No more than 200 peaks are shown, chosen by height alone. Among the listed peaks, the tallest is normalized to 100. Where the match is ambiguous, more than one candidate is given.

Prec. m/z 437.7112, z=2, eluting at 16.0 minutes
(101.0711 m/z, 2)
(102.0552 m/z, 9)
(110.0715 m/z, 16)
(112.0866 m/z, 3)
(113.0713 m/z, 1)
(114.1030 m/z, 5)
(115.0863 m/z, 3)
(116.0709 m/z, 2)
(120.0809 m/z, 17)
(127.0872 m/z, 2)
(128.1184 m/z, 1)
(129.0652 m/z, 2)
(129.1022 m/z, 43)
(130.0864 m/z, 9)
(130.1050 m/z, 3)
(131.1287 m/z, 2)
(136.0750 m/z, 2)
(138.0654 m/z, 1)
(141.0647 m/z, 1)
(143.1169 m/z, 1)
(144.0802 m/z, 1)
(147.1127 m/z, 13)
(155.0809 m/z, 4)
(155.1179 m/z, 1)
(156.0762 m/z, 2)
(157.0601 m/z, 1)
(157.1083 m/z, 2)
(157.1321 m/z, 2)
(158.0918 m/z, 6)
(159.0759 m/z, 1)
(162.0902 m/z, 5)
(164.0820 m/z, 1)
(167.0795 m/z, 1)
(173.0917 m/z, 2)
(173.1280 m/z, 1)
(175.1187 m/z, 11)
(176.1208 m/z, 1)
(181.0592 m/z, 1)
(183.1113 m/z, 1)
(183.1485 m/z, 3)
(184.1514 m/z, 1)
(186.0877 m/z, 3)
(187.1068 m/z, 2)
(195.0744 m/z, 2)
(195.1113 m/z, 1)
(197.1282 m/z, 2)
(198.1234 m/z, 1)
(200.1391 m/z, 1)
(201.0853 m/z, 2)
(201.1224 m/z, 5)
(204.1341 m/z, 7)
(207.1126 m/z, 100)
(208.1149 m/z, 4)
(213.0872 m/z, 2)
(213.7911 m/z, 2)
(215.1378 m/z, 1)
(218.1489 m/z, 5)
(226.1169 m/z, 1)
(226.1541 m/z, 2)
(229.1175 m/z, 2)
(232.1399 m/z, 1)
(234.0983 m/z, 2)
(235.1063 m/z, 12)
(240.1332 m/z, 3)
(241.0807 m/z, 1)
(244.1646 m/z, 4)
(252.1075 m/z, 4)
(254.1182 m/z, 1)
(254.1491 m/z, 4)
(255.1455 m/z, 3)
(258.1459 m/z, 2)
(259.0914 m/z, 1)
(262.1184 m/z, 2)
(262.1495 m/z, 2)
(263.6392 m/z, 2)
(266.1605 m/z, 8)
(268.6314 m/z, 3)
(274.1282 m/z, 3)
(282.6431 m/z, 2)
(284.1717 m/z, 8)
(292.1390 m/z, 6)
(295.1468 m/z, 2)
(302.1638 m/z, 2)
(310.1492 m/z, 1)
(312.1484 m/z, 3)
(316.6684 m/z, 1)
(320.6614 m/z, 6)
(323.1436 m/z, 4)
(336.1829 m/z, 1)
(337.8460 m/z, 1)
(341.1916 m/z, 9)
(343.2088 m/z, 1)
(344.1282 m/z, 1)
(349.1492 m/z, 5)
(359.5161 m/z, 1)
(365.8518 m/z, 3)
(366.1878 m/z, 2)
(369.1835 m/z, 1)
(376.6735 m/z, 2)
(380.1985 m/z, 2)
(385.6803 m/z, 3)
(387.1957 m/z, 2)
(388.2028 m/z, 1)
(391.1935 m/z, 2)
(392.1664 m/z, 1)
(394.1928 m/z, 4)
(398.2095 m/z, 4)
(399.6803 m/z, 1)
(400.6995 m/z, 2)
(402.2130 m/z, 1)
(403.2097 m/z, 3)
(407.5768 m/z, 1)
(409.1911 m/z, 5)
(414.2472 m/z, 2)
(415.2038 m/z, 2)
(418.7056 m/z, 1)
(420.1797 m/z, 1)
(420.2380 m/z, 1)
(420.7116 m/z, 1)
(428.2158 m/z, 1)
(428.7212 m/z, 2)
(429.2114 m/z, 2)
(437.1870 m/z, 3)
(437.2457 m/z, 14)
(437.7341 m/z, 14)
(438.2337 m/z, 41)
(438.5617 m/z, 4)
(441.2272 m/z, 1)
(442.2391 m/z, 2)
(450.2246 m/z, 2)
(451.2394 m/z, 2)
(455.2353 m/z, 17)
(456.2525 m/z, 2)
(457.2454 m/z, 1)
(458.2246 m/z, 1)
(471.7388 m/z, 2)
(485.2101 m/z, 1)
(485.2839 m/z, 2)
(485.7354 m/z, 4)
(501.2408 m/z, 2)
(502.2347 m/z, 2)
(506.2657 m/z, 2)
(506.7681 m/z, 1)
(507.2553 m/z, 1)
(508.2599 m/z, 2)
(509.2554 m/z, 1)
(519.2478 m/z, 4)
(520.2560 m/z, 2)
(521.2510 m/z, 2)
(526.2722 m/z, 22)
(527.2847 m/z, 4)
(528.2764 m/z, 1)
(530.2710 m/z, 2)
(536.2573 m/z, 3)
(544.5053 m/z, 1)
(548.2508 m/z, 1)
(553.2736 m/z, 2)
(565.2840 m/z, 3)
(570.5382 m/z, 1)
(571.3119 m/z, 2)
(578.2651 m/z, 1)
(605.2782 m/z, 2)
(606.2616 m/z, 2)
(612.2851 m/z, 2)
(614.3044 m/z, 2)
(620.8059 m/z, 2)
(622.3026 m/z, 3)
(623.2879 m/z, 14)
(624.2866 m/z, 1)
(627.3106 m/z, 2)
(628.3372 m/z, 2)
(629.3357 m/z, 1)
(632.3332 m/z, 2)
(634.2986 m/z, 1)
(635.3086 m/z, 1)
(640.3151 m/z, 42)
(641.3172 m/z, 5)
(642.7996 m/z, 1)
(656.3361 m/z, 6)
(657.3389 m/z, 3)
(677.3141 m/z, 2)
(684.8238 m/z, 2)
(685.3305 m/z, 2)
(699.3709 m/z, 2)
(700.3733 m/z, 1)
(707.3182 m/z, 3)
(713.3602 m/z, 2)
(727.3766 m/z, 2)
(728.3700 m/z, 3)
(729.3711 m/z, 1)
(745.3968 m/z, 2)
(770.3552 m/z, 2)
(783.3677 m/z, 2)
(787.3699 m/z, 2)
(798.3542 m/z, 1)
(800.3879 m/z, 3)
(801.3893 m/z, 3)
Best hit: SFNAGGH[+57.0215]K
ID confidence: toss-up
Neutral mass: 873.408 Da
Fragment assignments: 101.0711 int AG-CO, 110.0715 immonium H, 120.0809 immonium F, 129.0652 int AG, 129.1022 y1-H2O, 130.0864 y1-NH3, 130.1050 y1-H2O M+1, 147.1127 y1, 158.0918 int NA-CO, 186.0877 int NA, 207.1126 a2, 208.1149 a2 M+1, 235.1063 b2, 252.1075 int GH[+57.0215], 262.1184 int FN, 263.6392 y5 2+, 312.1484 y6-NH3 2+, 320.6614 y6 2+, 341.1916 y2, 349.1492 b3, 385.6803 y7-NH3 2+, 394.1928 y7 2+, 398.2095 y3, 455.2353 y4, 526.2722 y5, 623.2879 y6-NH3, 624.2866 y6-NH3 M+1, 640.3151 y6, 641.3172 y6 M+1, 770.3552 y7-NH3

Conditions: Species of origin: Mus musculus. The sample: genotype: wild type; material: lung; extract: integral membrane fraction (carbonate-extracted); time: adult. The protease used was trypsin.